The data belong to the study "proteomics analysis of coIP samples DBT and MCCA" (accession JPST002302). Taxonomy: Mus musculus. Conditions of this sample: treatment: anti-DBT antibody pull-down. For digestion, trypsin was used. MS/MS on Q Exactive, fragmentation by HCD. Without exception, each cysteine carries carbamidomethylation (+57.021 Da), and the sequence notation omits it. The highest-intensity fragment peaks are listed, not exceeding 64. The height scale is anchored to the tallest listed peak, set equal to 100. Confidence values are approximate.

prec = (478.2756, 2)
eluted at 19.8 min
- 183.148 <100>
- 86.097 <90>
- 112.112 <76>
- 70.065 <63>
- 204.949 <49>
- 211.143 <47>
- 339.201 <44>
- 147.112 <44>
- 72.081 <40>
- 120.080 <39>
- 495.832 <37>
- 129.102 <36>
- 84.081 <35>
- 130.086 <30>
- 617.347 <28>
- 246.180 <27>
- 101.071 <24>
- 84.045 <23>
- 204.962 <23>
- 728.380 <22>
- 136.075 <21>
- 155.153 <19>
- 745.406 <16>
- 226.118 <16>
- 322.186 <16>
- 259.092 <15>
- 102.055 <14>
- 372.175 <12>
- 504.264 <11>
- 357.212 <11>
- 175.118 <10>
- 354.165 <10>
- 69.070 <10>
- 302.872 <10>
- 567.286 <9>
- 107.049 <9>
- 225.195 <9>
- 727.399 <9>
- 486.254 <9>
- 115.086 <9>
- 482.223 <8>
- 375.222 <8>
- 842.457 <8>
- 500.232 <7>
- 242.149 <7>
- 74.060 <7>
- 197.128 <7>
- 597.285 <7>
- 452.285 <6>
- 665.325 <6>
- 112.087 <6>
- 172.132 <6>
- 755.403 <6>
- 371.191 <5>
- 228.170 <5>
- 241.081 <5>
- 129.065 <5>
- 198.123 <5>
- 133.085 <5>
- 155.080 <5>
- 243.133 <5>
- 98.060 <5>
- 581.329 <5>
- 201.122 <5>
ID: (+26.02)-IAQLEEVK
ID confidence: 0.85
Mods: an acetaldehyde adduct on the N-terminus
Monoisotopic mass: 954.5386 Da
Matched intensity: 65%
Cleavages seen: 6 of 7
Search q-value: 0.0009
Labelled peaks:
- 183.148 <100> a2
- 86.097 <90> imm. L/I
- 112.112 <76> a1
- 70.065 <63> unassigned
- 204.949 <49> unassigned
- 211.143 <47> b2
- 339.201 <44> b3
- 147.112 <44> y1
- 72.081 <40> imm. V
- 120.080 <39> unassigned
- 495.832 <37> unassigned
- 129.102 <36> y1-H2O
- 84.081 <35> imm. K-NH3
- 130.086 <30> y1-NH3
- 617.347 <28> y5
- 246.180 <27> y2
- 101.071 <24> imm. Q
- 84.045 <23> imm. E-H2O
- 204.962 <23> unassigned
- 728.380 <22> y6-NH3
- 136.075 <21> unassigned
- 155.153 <19> unassigned
- 745.406 <16> y6
- 226.118 <16> unassigned
- 322.186 <16> unassigned
- 259.092 <15> int. EE
- 102.055 <14> imm. E
- 372.175 <12> int. LEE
- 504.264 <11> y4
- 357.212 <11> y3-H2O
- 175.118 <10> unassigned
- 354.165 <10> int. LEE-H2O
- 69.070 <10> unassigned
- 302.872 <10> unassigned
- 567.286 <9> unassigned
- 107.049 <9> unassigned
- 225.195 <9> unassigned
- 727.399 <9> y6-H2O
- 486.254 <9> y4-H2O
- 115.086 <9> unassigned
- 482.223 <8> unassigned
- 375.222 <8> y3
- 842.457 <8> unassigned
- 500.232 <7> int. QLEE
- 242.149 <7> int. QL
- 74.060 <7> unassigned
- 197.128 <7> unassigned
- 597.285 <7> unassigned
- 452.285 <6> b4
- 665.325 <6> unassigned
- 112.087 <6> unassigned
- 172.132 <6> unassigned
- 755.403 <6> unassigned
- 371.191 <5> int. QLE
- 228.170 <5> y2-H2O
- 241.081 <5> int. EE-H2O
- 129.065 <5> unassigned
- 198.123 <5> unassigned
- 133.085 <5> unassigned
- 155.080 <5> unassigned
- 243.133 <5> int. LE
- 98.060 <5> unassigned
- 581.329 <5> b5
- 201.122 <5> unassigned